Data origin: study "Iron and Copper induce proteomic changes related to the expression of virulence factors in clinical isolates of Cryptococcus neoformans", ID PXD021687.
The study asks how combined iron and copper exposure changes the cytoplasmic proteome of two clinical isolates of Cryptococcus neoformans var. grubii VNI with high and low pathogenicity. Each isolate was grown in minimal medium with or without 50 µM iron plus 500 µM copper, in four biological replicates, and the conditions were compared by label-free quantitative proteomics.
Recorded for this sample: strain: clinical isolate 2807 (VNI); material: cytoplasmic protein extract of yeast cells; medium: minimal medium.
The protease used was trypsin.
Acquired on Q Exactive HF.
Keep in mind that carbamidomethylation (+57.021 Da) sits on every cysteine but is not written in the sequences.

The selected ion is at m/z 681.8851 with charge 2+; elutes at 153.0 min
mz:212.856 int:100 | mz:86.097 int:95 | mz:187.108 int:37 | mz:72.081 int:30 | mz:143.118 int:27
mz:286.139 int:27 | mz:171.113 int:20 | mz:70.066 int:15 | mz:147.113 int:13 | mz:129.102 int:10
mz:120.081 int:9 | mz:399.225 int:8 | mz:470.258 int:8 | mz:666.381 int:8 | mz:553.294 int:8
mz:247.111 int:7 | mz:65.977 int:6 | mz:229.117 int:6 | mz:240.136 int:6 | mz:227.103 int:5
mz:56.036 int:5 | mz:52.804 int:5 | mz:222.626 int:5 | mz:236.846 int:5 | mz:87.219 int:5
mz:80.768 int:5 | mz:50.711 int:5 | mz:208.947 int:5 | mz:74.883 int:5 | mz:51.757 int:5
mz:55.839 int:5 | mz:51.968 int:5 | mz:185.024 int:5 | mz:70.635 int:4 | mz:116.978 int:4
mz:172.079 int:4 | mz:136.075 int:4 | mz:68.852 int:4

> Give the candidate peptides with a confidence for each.
AVDLANILSTAFK
Certainty: 99%
Not ruled out: none

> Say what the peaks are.
immonium V (72.081), immonium L/I (86.097), immonium F (120.081), y1-H2O+ (129.102), a2+ (143.118), y1+ (147.113), b2+ (171.113), internal DL (229.117), b3+ (286.139), b4+ (399.225), b5+ (470.258), y5+ (553.294), y6+ (666.381)